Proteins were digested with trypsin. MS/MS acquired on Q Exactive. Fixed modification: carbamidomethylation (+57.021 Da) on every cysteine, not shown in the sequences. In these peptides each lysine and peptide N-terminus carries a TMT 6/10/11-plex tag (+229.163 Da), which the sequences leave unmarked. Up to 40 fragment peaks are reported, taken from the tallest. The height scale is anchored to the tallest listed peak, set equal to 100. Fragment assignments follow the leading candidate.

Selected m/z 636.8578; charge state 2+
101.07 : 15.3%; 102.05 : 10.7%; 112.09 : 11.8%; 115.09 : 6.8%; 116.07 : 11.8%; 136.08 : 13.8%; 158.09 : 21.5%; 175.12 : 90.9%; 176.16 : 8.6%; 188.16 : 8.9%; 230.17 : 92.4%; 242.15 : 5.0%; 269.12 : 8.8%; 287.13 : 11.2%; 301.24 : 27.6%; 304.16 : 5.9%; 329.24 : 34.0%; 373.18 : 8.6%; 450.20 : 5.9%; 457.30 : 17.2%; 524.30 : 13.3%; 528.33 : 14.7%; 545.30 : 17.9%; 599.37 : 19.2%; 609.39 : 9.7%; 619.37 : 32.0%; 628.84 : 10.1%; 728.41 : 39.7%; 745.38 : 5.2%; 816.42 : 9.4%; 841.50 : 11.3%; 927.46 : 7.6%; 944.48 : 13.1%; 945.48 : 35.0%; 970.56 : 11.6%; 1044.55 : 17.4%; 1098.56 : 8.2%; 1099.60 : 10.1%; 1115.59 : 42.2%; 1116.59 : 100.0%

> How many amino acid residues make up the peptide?
9 residues in total.

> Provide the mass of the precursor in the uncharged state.
The value is 1271.701 Da, the product of (m/z − 1.00728) and 2.

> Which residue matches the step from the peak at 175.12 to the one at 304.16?
Between the peaks lies a gap of 129.04, matching glutamate (E), for which the residue mass is 129.04.

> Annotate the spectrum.
m/z 175.12: y1 +R
m/z 304.16: y2 +E
m/z 545.30: y4 +LQ
m/z 745.38: y6 +AE
m/z 816.42: y7 +A
m/z 944.48: y8 +Q
m/z 329.24: b1 +V
m/z 457.30: b2 +Q
m/z 528.33: b3 +A
m/z 599.37: b4 +A
m/z 728.41: b5 +E
m/z 841.50: b6 +L
m/z 158.09: y1-NH3
m/z 287.13: y2-NH3
m/z 301.24: a1
m/z 242.15: internal LQ
m/z 101.07: Q immonium
m/z 102.05: E immonium
m/z 112.09: R-NH3 immonium
m/z 230.17: intact tag

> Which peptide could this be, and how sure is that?
VQAAELQER (confidence 0.99)

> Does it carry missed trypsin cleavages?
No missed sites.